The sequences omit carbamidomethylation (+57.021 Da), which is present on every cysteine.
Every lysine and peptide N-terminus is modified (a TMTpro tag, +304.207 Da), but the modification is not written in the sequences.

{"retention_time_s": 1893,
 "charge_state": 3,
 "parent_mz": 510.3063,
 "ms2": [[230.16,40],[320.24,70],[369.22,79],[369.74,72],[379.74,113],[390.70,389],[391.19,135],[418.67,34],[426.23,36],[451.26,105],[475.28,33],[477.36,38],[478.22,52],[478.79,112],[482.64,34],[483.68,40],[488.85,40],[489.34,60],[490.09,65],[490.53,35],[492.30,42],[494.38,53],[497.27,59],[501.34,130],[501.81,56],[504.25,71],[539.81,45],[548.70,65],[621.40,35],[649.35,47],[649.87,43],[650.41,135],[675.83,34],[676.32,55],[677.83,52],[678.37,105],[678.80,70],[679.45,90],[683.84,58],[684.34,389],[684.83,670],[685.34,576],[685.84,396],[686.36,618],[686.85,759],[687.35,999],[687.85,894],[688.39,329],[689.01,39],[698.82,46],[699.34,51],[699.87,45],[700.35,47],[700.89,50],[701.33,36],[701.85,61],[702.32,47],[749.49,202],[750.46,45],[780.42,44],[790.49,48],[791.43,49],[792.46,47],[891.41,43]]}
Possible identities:
  FRGDAGLGK: 0.85
Calculated monoisotopic mass: 1527.9019 Da
Precursor mass error: -3.1 ppm
Explained intensity: 10%
Bonds covered: 4 of 8
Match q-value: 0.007
From protein: Gamma-interferon-inducible protein 16 (IFI16, Q16666)
Position in protein: 56-64
Organism: Homo sapiens
Residues whose order the peaks leave open: F1-D4, L7-G8
Fragment matches:
m/z 390.70: b4^2
m/z 451.26: y1
m/z 621.40: y3
m/z 678.37: y4
m/z 749.49: y5
m/z 750.46: y5 isotope
m/z 780.42: b4

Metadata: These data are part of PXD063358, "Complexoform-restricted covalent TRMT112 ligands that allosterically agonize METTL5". The sample material stems from Homo sapiens. Experimental condition: strain: Ramos; material: cells; extract: streptavidin enrichment of probe-labelled proteins (protein-directed ABPP); method: TMT multiplex, MS3, Orbitrap; multiplexed conditions: DMSO or competitors FWG-1A, FWG-1B, FWG-2A, FWG-2B (50 µM, 3 h) followed by alkyne probes FWG-3A, FWG-3B, FWG-4A, FWG-4B (10 µM, 1 h); fraction: 09. Digestion: trypsin. Fragmentation was carried out by CID. Fragment m/z values are accurate only to about 0.5.